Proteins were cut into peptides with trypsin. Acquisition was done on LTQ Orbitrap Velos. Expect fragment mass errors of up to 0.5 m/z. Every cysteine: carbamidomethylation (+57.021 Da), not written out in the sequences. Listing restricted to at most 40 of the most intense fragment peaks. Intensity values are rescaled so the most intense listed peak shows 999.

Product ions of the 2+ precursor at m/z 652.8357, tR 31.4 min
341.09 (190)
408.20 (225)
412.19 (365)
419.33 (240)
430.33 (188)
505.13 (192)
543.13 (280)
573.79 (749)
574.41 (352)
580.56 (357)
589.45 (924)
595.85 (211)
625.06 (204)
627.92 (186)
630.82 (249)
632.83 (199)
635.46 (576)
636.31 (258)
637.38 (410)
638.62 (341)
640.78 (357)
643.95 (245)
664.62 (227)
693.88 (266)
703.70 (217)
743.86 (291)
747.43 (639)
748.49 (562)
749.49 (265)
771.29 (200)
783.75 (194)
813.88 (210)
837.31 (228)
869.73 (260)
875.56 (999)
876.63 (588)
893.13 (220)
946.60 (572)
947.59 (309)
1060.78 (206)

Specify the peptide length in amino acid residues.
It has 12 residues.

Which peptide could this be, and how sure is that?
SASLAQVNDMLR, 99%

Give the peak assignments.
341.09: b(4)-H2O
412.19: b(5)-H2O
419.33: y(3)
430.33: b(5)
573.79: y(10)++
643.95: p-H2O++
747.43: y(6)
771.29: b(8)
875.56: y(7)
876.63: y(7) iso1
946.60: y(8)
947.59: y(8) iso1

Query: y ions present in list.
y3, y6, y7, y8 and y10.

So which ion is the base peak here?
m/z 875.56 is identified as y(7), representing the last 7 residues (QVNDMLR), charge 1+.